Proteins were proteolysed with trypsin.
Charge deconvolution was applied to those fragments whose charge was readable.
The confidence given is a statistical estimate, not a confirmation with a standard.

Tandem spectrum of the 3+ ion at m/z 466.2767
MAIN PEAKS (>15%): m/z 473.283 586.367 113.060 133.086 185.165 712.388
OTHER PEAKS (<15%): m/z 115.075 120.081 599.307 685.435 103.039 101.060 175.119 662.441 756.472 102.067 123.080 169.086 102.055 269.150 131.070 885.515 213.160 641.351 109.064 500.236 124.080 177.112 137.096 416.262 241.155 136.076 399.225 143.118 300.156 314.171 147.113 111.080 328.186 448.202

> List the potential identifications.
  VLDALEAVLGQLR | almost certain, 99%

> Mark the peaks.
102.055  immonium E
175.119  y1
185.165  a2
213.160  b2
300.156  int. LDA
314.171  int. ALE
328.186  b3
399.225  b4
416.262  y3
473.283  y4
586.367  y5
641.351  b6
685.435  y6
712.388  b7
756.472  y7
885.515  y8